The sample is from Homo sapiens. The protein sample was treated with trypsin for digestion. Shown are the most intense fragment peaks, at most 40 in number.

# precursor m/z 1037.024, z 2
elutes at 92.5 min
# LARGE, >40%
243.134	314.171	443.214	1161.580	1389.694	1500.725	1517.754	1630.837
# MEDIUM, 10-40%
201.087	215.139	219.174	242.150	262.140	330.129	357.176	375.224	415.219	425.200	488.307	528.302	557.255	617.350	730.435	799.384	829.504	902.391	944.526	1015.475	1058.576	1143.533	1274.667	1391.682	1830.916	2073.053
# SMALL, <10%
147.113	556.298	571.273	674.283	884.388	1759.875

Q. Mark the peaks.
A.
147.113,y1
262.140,y2
375.224,y3
488.307,y4
617.350,y5
730.435,y6
829.504,y7
944.526,y8
1058.576,y9
1161.580,y10
1274.667,y11
1389.694,y12
1517.754,y13
1630.837,y14
1759.875,y15
1830.916,y16
243.134,b2
314.171,b3
443.214,b4
556.298,b5
799.384,b7
1015.475,b9
1500.725,y13-NH3
425.200,b4-H2O
215.139,a2
415.219,a4
528.302,a5
2073.053,p
201.087,int EA
242.150,int LQ
330.129,int EAE
357.176,int LQD

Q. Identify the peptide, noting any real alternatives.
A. IEAELQDICNDVLELLDK, 0.99

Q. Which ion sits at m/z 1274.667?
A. m/z 1274.667 is y11: the last 11 residues (ICNDVLELLDK), charge 1+.